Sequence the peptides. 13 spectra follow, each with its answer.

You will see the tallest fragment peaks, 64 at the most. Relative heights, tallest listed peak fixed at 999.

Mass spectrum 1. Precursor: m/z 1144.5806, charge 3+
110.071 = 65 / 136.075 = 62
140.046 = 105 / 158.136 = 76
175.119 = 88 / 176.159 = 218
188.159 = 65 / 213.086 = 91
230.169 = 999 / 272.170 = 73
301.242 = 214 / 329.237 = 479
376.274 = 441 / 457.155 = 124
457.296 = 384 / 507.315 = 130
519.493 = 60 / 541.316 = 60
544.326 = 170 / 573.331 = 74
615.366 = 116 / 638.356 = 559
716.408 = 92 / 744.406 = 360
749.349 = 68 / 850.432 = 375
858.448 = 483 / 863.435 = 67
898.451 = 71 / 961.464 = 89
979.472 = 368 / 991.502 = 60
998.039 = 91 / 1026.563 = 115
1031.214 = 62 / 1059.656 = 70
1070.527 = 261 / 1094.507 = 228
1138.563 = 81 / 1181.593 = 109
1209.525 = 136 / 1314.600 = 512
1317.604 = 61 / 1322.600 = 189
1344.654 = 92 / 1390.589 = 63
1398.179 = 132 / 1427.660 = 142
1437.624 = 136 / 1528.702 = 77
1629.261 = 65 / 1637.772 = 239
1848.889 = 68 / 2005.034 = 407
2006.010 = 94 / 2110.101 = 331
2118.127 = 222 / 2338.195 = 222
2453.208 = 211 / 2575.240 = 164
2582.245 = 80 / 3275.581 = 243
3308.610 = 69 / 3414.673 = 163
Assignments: 213.086: int(PD), 230.169: tag ion, 301.242: a1, 329.237: b1, 376.274: y1, 457.155: int(PDED), 457.296: b2, 507.315: y2, 544.326: b3, 615.366: b4, 638.356: y3, 716.408: a5, 744.406: b5, 850.432: y5, 858.448: b6, 961.464: y6-H2O, 979.472: y6, 998.039: b14(2+), 1070.527: b8, 1094.507: y7, 1138.563: parent-H2O(3+), 1181.593: y16(2+), 1209.525: y8, 1314.600: b10, 1322.600: y9, 1344.654: y19(2+), 1427.660: b11, 1437.624: y10, 1528.702: b23(2+), 2005.034: y13, 2110.101: b15, 2118.127: y14, 2338.195: b17, 2453.208: b18, 2582.245: b19
Leading candidate: (tmt)-VQSAENPDEDIPLK(tmt)DLDDEPDMMK(tmt)
Reliability: high
Other possibilities: none found
PTMs: a TMT 6/10/11-plex tag on the N-terminus, a TMT 6/10/11-plex tag on K14 and a TMT 6/10/11-plex tag on K24
Precursor error: +3.1 ppm
Matched intensity: 76%
Neutral mass: 3430.720 Da

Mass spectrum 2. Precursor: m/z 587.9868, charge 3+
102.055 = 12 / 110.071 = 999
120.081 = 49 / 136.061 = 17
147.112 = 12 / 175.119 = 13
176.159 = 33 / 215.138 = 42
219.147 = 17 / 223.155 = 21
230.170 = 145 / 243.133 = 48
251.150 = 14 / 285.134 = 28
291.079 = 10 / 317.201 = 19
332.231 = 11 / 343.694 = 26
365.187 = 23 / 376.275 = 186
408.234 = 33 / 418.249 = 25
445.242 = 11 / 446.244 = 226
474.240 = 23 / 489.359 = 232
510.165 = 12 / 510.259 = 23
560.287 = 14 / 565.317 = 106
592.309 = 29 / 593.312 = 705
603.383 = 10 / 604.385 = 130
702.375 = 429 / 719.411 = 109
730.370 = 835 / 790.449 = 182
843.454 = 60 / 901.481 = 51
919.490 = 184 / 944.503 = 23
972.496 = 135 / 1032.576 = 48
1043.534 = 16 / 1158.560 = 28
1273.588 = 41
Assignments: 102.055: E immonium, 110.071: H immonium, 120.081: F immonium, 215.138: int(IE-CO), 223.155: int(HI-CO), 230.170: tag ion, 243.133: int(IE), 251.150: int(HI), 285.134: int(FH), 317.201: b1, 376.275: y1, 418.249: a2, 446.244: b2, 489.359: y2, 565.317: a3, 593.312: b3, 604.385: y3, 702.375: a4, 719.411: y4, 730.370: b4, 790.449: y5, 843.454: b5, 901.481: y6-H2O, 919.490: y6, 944.503: a6, 972.496: b6, 1032.576: y7, 1043.534: b7, 1158.560: b8, 1273.588: b9
Leading candidate: (tmt)-SEFHIEADDLK(tmt)
Reliability: high
Other possibilities: none found
PTMs: a TMT 6/10/11-plex tag on the N-terminus and a TMT 6/10/11-plex tag on K11
Precursor error: +2.0 ppm
Matched intensity: 94%
Neutral mass: 1760.939 Da

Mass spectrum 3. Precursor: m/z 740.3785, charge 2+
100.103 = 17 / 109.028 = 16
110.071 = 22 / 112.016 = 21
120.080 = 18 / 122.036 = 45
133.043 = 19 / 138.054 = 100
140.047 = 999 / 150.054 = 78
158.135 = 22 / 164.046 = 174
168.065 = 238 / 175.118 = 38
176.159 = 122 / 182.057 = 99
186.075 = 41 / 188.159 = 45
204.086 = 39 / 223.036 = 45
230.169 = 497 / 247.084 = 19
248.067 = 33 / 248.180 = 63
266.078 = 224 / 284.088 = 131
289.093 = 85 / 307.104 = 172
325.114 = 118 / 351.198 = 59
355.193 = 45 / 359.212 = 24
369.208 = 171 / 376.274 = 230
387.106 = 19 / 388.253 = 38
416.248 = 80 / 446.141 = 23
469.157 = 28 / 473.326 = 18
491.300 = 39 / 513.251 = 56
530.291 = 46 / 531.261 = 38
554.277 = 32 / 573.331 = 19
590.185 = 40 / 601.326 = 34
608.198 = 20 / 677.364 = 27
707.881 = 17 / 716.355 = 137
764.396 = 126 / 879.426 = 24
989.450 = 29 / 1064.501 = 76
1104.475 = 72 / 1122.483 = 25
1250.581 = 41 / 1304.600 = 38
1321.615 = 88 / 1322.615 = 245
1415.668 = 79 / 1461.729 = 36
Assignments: 230.169: tag ion, 376.274: y1, 388.253: a1, 416.248: b1, 491.300: y2, 530.291: b2, 573.331: a3, 601.326: b3, 677.364: y4, 716.355: b4, 764.396: y5, 879.426: y6, 989.450: b7, 1064.501: y8, 1104.475: b8
Leading candidate: (tmt)-WNADSGEDK(tmt)
Reliability: high
Other possibilities: none found
PTMs: a TMT 6/10/11-plex tag on the N-terminus and a TMT 6/10/11-plex tag on K9
Precursor error: +1.2 ppm
Matched intensity: 26%
Neutral mass: 1478.742 Da

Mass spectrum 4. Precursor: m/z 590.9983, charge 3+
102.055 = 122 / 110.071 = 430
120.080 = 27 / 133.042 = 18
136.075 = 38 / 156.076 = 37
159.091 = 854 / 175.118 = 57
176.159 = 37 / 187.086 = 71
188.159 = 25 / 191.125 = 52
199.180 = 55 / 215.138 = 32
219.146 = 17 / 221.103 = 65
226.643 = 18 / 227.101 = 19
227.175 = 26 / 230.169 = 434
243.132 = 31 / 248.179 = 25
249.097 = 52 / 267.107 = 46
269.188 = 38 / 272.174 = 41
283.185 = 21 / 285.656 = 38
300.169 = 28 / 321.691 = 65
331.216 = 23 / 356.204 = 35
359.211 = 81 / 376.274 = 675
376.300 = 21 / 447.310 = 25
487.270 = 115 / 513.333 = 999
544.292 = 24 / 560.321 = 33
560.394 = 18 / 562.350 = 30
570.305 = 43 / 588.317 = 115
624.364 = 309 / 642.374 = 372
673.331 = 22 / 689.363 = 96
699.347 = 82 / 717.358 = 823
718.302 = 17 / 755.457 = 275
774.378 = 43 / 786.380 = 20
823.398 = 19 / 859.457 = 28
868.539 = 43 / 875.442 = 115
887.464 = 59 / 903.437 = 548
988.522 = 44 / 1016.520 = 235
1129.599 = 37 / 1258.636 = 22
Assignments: 102.055: E immonium, 110.071: H immonium, 159.091: W immonium, 199.180: int(LI-CO), 215.138: int(IE-CO), 227.175: int(LI), 230.169: tag ion, 243.132: int(IE), 249.097: int(EH-H2O), 267.107: int(EH), 272.174: int(WL-CO), 300.169: int(WL), 321.691: y3(2+), 331.216: a1, 359.211: b1, 376.274: y1, 487.270: b2, 513.333: y2, 560.321: a3, 570.305: b3-H2O, 588.317: b3, 624.364: y3-H2O, 642.374: y3, 689.363: a4, 699.347: b4-H2O, 717.358: b4, 755.457: y4, 868.539: y5, 875.442: a5, 903.437: b5, 988.522: a6, 1016.520: b6, 1129.599: b7, 1258.636: b8
Leading candidate: (tmt)-EQTEWLIEHK(tmt)
Reliability: high
Other possibilities: none found
PTMs: a TMT 6/10/11-plex tag on the N-terminus and a TMT 6/10/11-plex tag on K10
Precursor error: +0.7 ppm
Matched intensity: 88%
Neutral mass: 1769.973 Da

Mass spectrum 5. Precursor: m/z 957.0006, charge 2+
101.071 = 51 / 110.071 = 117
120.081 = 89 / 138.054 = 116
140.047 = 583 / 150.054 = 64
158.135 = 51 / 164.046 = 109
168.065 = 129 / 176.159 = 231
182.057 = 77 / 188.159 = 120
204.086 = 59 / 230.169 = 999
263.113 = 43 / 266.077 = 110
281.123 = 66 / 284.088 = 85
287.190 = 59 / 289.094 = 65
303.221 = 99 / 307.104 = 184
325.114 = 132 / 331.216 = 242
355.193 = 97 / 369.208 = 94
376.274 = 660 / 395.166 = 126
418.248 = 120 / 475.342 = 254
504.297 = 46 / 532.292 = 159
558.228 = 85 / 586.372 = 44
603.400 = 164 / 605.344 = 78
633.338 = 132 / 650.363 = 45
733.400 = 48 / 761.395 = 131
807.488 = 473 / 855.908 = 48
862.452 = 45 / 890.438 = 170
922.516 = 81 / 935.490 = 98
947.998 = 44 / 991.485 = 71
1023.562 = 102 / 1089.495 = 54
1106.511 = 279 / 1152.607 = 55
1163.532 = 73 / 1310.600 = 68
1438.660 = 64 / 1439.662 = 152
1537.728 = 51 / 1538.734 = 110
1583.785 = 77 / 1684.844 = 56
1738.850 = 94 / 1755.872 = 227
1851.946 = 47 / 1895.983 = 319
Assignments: 101.071: Q immonium, 120.081: F immonium, 230.169: tag ion, 303.221: a1, 331.216: b1, 376.274: y1, 418.248: b2, 475.342: y2, 504.297: a3, 532.292: b3, 586.372: y3-NH3, 603.400: y3, 605.344: a4, 633.338: b4, 733.400: a5, 761.395: b5, 807.488: y5, 890.438: b6, 922.516: y6, 947.998: parent-H2O(2+), 991.485: b7, 1023.562: y7, 1089.495: b8-NH3, 1106.511: b8, 1152.607: y8, 1163.532: b9, 1310.600: b10, 1438.660: b11, 1537.728: b12
Leading candidate: (tmt)-TSNTQETDGFQVK(tmt)
Reliability: high
Other possibilities: none found
PTMs: a TMT 6/10/11-plex tag on the N-terminus and a TMT 6/10/11-plex tag on K13
Precursor error: -4.0 ppm
Matched intensity: 54%
Neutral mass: 1911.987 Da

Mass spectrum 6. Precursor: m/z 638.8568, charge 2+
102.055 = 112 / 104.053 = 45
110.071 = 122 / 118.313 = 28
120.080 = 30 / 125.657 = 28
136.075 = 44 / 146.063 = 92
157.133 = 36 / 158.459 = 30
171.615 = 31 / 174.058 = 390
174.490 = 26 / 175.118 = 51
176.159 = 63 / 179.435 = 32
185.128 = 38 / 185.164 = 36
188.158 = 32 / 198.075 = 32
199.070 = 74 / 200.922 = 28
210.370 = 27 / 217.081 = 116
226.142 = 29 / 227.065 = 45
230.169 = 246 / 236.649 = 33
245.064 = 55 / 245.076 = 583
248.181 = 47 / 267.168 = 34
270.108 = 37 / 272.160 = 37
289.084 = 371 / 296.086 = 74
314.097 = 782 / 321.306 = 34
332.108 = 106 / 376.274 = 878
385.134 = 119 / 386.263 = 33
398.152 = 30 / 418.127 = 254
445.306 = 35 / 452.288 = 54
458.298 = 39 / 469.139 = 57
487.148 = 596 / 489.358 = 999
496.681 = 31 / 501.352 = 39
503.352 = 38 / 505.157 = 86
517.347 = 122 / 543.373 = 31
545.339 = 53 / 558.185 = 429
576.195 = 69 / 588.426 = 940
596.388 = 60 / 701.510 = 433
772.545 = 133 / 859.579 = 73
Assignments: 102.055: E immonium, 104.053: M immonium, 146.063: a1, 157.133: int(AI-CO), 174.058: b1, 185.128: int(AI), 199.070: int(ES-H2O), 217.081: int(ES), 227.065: int(DE-H2O), 230.169: tag ion, 245.076: int(DE), 272.160: int(SAI), 289.084: b2, 314.097: int(DES-H2O), 332.108: int(DES), 376.274: y1, 418.127: b3, 487.148: b4-H2O, 489.358: y2, 505.157: b4, 558.185: b5-H2O, 576.195: b5, 588.426: y3, 701.510: y4, 772.545: y5, 859.579: y6
Leading candidate: (ac)-MDESAIVIK(tmt)
Reliability: high
Other possibilities: none found
PTMs: acetylation on the N-terminus and a TMT 6/10/11-plex tag on K9
Precursor error: +3.4 ppm
Matched intensity: 82%
Neutral mass: 1275.699 Da

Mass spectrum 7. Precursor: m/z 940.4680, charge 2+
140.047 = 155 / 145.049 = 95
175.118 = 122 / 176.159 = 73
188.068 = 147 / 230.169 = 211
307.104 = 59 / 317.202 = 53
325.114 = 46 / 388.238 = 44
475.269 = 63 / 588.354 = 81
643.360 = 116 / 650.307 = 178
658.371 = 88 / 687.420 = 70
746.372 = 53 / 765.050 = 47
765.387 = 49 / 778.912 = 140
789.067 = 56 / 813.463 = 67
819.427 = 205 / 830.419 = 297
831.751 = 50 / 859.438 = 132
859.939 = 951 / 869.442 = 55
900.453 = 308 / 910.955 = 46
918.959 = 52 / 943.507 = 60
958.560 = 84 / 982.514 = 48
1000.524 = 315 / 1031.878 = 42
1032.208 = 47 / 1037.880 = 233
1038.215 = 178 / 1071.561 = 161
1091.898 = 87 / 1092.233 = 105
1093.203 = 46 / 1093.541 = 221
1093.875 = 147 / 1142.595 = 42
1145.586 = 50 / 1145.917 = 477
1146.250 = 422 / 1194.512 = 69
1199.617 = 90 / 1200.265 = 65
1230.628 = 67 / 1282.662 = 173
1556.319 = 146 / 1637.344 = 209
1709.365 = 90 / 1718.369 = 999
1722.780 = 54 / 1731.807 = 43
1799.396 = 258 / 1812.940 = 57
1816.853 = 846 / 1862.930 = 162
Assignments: 175.118: y1, 230.169: tag ion, 317.202: b1, 388.238: b2, 475.269: b3, 588.354: b4, 650.307: y6, 687.420: b5, 1230.628: b9
Leading candidate: (tmt)-SASIVYQHDGSETTR
Reliability: fairly high
Other possibilities: none found
PTMs: a TMT 6/10/11-plex tag on the N-terminus
Precursor error: -3.2 ppm
Matched intensity: 9%
Neutral mass: 1878.921 Da

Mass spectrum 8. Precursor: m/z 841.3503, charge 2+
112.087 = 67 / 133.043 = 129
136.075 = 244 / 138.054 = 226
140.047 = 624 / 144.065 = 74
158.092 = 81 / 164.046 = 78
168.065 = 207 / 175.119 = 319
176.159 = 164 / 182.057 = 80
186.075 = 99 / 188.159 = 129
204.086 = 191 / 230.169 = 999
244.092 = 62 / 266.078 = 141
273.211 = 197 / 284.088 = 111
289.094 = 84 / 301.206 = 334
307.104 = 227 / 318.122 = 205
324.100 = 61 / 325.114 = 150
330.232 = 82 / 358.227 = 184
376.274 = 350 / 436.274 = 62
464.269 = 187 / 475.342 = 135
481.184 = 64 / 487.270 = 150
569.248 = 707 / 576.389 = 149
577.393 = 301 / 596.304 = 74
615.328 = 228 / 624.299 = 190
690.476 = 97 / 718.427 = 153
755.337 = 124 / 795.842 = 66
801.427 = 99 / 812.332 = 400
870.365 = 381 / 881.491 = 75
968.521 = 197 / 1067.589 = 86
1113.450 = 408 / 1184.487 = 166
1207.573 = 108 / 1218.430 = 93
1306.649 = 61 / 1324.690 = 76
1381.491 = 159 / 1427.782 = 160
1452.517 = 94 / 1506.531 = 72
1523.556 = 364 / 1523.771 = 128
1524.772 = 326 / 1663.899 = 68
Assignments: 112.087: R-NH3 immonium, 133.043: C(cam) immonium, 136.075: Y immonium, 158.092: y1-NH3, 175.119: y1, 230.169: tag ion, 273.211: a1, 301.206: b1, 318.122: y2-NH3, 436.274: a2, 464.269: b2, 481.184: y3-NH3, 569.248: y4, 596.304: a3, 624.299: b3, 755.337: b4, 812.332: y6, 870.365: b5, 1113.450: b7, 1184.487: b8, 1218.430: y9, 1381.491: y10
Leading candidate: (tmt)-AYC(cam)MDQDAYC(cam)R
Reliability: high
Other possibilities: none found
PTMs: a TMT 6/10/11-plex tag on the N-terminus, carbamidomethylation on C3 and carbamidomethylation on C10
Precursor error: -2.2 ppm
Matched intensity: 46%
Neutral mass: 1680.686 Da

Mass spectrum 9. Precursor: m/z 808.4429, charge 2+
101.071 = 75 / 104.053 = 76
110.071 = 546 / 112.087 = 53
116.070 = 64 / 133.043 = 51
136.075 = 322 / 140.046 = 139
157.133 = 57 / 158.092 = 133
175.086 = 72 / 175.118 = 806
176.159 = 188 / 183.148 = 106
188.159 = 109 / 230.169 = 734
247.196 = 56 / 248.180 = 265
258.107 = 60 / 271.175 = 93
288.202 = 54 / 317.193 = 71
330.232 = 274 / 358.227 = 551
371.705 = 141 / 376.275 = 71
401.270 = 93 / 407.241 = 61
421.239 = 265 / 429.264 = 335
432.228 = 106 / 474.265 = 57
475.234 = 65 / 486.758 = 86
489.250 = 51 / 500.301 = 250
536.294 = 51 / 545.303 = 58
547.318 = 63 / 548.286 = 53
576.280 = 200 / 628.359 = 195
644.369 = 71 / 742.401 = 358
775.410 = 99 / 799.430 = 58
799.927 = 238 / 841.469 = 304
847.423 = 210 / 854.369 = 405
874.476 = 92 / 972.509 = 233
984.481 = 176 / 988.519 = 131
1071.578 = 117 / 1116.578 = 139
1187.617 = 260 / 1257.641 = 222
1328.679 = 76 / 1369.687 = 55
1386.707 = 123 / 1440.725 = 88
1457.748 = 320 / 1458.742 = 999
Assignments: 101.071: Q immonium, 104.053: M immonium, 112.087: R-NH3 immonium, 158.092: y1-NH3, 175.118: y1, 230.169: tag ion, 258.107: int(ADA), 271.175: y2-NH3, 288.202: y2, 330.232: a1, 358.227: b1, 401.270: a2, 429.264: b2, 474.265: y4, 500.301: b3, 545.303: y5, 628.359: b4, 644.369: y6, 742.401: b5, 775.410: y7, 799.430: parent-H2O(2+), 799.927: parent-NH3(2+), 841.469: b6, 874.476: y8, 972.509: b7, 988.519: y9, 1071.578: b8, 1116.578: y10, 1187.617: y11, 1257.641: b10, 1328.679: b11
Leading candidate: (tmt)-QAAQNVMVADALR
Reliability: high
Other possibilities: none found
PTMs: a TMT 6/10/11-plex tag on the N-terminus
Precursor error: -0.1 ppm
Matched intensity: 53%
Neutral mass: 1614.871 Da

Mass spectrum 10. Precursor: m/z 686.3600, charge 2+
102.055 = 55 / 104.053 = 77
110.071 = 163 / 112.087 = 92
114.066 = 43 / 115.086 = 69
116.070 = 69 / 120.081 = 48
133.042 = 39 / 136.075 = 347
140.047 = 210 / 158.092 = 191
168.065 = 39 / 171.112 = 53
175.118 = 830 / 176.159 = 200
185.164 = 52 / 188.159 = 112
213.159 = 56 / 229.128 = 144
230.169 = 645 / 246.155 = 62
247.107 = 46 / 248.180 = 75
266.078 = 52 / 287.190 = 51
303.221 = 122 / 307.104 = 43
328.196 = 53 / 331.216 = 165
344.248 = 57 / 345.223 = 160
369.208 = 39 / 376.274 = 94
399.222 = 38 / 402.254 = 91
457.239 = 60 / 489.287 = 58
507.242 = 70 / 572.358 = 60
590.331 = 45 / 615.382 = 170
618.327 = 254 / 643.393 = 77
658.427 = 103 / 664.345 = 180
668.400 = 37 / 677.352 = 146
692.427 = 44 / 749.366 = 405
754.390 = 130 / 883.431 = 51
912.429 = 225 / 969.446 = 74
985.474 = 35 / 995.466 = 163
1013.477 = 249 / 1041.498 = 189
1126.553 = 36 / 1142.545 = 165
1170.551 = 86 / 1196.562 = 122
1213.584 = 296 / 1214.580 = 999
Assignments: 102.055: E immonium, 104.053: M immonium, 112.087: R-NH3 immonium, 136.075: Y immonium, 158.092: y1-NH3, 175.118: y1, 229.128: y2-NH3, 230.169: tag ion, 246.155: y2, 303.221: a1, 331.216: b1, 402.254: b2, 489.287: b3, 590.331: a4, 618.327: b4, 677.352: parent-H2O(2+), 749.366: b5, 754.390: y6, 883.431: y7, 912.429: b6, 995.466: b7-H2O, 1013.477: b7, 1041.498: y9, 1126.553: b8
Leading candidate: (tmt)-TASEMYTIAR
Reliability: high
Other possibilities: none found
PTMs: a TMT 6/10/11-plex tag on the N-terminus
Precursor error: -0.9 ppm
Matched intensity: 52%
Neutral mass: 1370.705 Da

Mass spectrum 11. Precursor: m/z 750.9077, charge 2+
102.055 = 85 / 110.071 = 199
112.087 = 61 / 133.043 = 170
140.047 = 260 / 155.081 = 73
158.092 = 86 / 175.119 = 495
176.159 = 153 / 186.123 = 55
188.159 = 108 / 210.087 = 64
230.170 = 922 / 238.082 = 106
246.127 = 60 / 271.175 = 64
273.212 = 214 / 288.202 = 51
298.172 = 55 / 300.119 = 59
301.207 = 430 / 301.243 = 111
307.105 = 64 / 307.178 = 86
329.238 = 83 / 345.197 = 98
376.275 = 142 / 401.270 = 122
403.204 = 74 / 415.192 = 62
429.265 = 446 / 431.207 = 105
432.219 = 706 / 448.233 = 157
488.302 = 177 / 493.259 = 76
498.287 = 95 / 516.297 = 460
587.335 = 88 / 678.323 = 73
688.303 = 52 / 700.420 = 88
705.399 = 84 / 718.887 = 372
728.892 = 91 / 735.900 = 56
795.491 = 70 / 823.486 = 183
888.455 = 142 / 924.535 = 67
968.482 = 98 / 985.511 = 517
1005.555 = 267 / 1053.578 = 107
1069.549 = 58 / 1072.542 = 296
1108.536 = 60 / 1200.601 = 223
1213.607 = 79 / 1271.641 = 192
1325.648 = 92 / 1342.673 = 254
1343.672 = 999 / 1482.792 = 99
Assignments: 102.055: E immonium, 112.087: R-NH3 immonium, 133.043: C(cam) immonium, 158.092: y1-NH3, 175.119: y1, 230.170: tag ion, 271.175: y2-NH3, 273.212: a1, 288.202: y2, 301.207: b1, 401.270: a2, 429.265: b2, 431.207: y3-NH3, 448.233: y3, 488.302: a3, 493.259: y8(2+), 498.287: b3-H2O, 516.297: b3, 678.323: y5, 795.491: a6, 823.486: b6, 888.455: y7, 924.535: b7, 968.482: y8-NH3, 985.511: y8, 1053.578: b8, 1072.542: y9, 1200.601: y10, 1213.607: b9
Leading candidate: (tmt)-AQSPPITEC(cam)LR
Reliability: high
Other possibilities: none found
PTMs: a TMT 6/10/11-plex tag on the N-terminus and carbamidomethylation on C9
Precursor error: +2.6 ppm
Matched intensity: 53%
Neutral mass: 1499.801 Da

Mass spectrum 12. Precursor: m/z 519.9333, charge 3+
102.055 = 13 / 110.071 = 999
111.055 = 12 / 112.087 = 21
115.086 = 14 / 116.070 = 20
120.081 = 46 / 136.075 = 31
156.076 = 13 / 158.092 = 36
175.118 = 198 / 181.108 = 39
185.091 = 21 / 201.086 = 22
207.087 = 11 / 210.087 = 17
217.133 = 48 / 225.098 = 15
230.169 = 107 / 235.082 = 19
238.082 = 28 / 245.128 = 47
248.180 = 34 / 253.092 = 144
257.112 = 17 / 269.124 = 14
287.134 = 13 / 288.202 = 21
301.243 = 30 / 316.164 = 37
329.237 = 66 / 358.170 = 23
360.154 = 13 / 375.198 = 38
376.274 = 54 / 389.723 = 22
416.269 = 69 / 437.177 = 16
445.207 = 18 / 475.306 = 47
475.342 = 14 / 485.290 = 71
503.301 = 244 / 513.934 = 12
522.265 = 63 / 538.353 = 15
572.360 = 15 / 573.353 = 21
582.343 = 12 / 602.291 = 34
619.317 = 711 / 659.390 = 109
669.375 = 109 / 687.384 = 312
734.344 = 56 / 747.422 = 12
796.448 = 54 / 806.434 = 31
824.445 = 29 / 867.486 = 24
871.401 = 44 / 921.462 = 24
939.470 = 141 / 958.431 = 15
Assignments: 102.055: E immonium, 110.071: H immonium, 112.087: R-NH3 immonium, 120.081: F immonium, 158.092: y1-NH3, 175.118: y1, 185.091: int(SP), 201.086: int(AE), 207.087: int(SH-H2O), 217.133: int(PF-CO), 225.098: int(SH), 230.169: tag ion, 245.128: int(PF), 253.092: int(HD), 287.134: y2-NH3, 301.243: a1, 316.164: int(PFA), 329.237: b1, 358.170: y3-NH3, 360.154: int(DPF), 375.198: y3, 416.269: b2, 437.177: int(PSHD), 445.207: int(PFAE), 475.306: a3, 485.290: b3-H2O, 503.301: b3, 522.265: y4, 582.343: b4-H2O, 602.291: y5-NH3, 619.317: y5, 659.390: a5, 669.375: b5-H2O, 687.384: b5, 734.344: y6, 796.448: a6, 806.434: b6-H2O, 824.445: b6, 871.401: y7, 921.462: b7-H2O, 939.470: b7, 958.431: y8
Leading candidate: (tmt)-VSSPSHDPFAER
Reliability: high
Other possibilities: none found
PTMs: a TMT 6/10/11-plex tag on the N-terminus
Precursor error: -0.3 ppm
Matched intensity: 90%
Neutral mass: 1556.778 Da

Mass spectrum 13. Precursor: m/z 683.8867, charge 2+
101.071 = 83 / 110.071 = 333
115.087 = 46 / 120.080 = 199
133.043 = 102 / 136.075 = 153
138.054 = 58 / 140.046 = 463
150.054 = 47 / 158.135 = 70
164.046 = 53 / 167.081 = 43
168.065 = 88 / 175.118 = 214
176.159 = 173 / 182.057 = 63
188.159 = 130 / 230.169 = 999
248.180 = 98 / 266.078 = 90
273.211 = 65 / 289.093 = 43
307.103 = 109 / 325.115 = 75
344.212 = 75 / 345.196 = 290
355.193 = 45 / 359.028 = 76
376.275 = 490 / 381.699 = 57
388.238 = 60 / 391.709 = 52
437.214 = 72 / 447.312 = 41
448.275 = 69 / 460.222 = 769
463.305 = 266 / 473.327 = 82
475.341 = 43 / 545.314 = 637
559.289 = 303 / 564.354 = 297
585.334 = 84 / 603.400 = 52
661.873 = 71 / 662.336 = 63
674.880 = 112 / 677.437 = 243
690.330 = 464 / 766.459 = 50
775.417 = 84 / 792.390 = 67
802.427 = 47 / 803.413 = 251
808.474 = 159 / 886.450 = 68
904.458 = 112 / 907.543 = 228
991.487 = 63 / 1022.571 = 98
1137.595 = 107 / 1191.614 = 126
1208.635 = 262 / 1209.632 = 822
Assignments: 230.169: tag ion, 345.196: b1, 376.275: y1, 460.222: b2, 463.305: y2, 559.289: b3, 564.354: y3, 662.336: a4, 674.880: parent-H2O(2+), 677.437: y4, 690.330: b4, 775.417: a5, 803.413: b5, 808.474: y5, 886.450: b6-H2O, 904.458: b6, 907.543: y6, 991.487: b7, 1022.571: y7
Leading candidate: (tmt)-DDVMLTSK(tmt)
Reliability: high
Other possibilities: none found
PTMs: a TMT 6/10/11-plex tag on the N-terminus and a TMT 6/10/11-plex tag on K8
Precursor error: +0.7 ppm
Matched intensity: 48%
Neutral mass: 1365.759 Da

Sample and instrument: Origin (species): Nematostella vectensis. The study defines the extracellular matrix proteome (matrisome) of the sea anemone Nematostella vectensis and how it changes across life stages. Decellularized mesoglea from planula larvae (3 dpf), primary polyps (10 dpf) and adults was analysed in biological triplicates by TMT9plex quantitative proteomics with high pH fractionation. Enzymatic digestion was performed using trypsin. The spectra were recorded on Q Exactive.